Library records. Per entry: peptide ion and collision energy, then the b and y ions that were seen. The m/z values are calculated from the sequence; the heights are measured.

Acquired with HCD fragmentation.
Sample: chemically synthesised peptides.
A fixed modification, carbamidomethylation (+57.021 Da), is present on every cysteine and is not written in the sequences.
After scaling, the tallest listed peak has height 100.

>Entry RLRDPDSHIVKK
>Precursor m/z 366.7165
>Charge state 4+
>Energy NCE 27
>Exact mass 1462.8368
489.249; 100 b8^2
377.204; 98 b6^2
271.164; 73 b4^2
420.720; 28 b7^2
374.276; 26 y3
545.791; 25 b9^2
356.229; 19 y6^2
487.360; 19 y4
147.113; 17 y1
275.208; 17 y2
595.325; 13 b10^2
326.502; 10 b8^3
462.269; 9 y8^2
244.184; 8 y4^2
541.320; 8 b4
312.713; 5 y5^2
213.650; 4 b3^2
270.192; 3 b2
308.515; 2 y8^3
319.690; 2 b5^2
364.197; 2 b9^3
753.400; 2 b6
826.478; 2 y7
397.219; 1 b10^3
426.294; 1 b3
439.918; 1 b11^3
711.451; 1 y6

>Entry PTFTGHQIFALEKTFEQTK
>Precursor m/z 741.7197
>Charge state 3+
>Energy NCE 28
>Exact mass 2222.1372
1013.026; 100 y17^2
753.378; 86 y6
199.108; 71 b2
939.491; 71 y16^2
385.185; 57 b7^2
882.447; 57 b8
1010.515; 57 y8
147.113; 43 y1
248.160; 43 y2
860.457; 43 y14^2
881.473; 43 y7
888.968; 43 y15^2
988.499; 43 b17^2
1123.599; 43 y9
1342.679; 43 b12
376.219; 29 y3
441.727; 29 b8^2
515.261; 29 b9^2
550.780; 29 b10^2
641.304; 29 b6
652.330; 29 y5
1063.549; 29 y18^2
1100.552; 29 b10
1194.636; 29 y10
1341.705; 29 y11
346.176; 14 b3
441.240; 14 y7^2
671.356; 14 y11^2
671.843; 14 b12^2
735.891; 14 b13^2
769.363; 14 b7
924.470; 14 b16^2
1029.515; 14 b9

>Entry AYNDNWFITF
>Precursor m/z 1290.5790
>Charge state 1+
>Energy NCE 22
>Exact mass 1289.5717
1024.452; 100 b8
764.300; 83 b6
911.368; 77 b7
1125.500; 44 b9
578.221; 12 b5
713.366; 11 y5
464.178; 4 b4
1056.479; 4 y8
527.286; 2 y4
267.134; 1 y2
380.218; 1 y3
942.436; 1 y7

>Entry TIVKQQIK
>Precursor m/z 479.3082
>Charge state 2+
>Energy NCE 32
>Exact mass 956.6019
743.477; 100 y6
147.113; 70 y1
644.409; 50 y5
215.139; 45 b2
372.242; 25 y6^2
516.314; 13 y4
698.420; 11 b6
260.197; 10 y2
428.784; 10 y7^2
322.708; 8 y5^2

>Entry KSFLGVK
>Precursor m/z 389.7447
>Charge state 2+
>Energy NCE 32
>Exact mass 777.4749
650.387; 100 y6
147.113; 42 y1
303.203; 36 y3
416.287; 25 y4
563.355; 24 y5
246.181; 12 y2
476.287; 9 b4
533.308; 7 b5
632.377; 7 b6
363.203; 3 b3
216.134; 2 b2

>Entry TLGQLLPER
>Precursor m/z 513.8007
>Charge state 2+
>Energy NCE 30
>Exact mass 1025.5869
812.462; 100 y7
401.214; 34 y3
514.298; 33 y4
627.382; 31 y5
215.139; 27 b2
755.441; 8 y6
175.119; 5 y1
400.219; 5 b4
272.160; 4 b3
513.303; 4 b5
925.547; 2 y8
463.277; 1 y8^2

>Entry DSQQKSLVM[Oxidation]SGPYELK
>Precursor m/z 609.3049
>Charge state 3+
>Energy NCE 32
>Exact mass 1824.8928
793.409; 100 y7
940.444; 50 y8
706.377; 46 y6
649.356; 44 y5
787.394; 41 b7
260.197; 31 y2
147.113; 25 y1
886.463; 25 b8
674.310; 24 b6
203.066; 19 b2
684.366; 19 y12^2
325.181; 16 y5^2
459.183; 13 b4
470.726; 13 y8^2
389.239; 10 y3
748.395; 10 y13^2
552.303; 9 y4
587.278; 9 b5
1039.513; 9 y9
331.125; 8 b3
443.735; 7 b8^2
520.260; 7 y9^2
394.201; 5 b7^2
1239.629; 5 y11
337.659; 3 b6^2
353.692; 3 y6^2
812.424; 3 y14^2
1152.597; 3 y10
294.143; 2 b5^2
397.208; 2 y7^2
517.253; 2 b9^2
1033.498; 2 b9
576.802; 1 y10^2

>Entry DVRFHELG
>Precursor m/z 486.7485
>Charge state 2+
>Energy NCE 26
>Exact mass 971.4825
392.690; 100 b6^2
449.233; 51 b7^2
655.331; 24 b5
429.235; 23 y7^2
784.374; 22 b6
328.169; 20 b5^2
189.123; 13 y2
371.204; 3 b3
518.272; 3 b4
758.394; 3 y6
318.166; 2 y3
455.225; 2 y4
602.293; 2 y5
379.701; 1 y6^2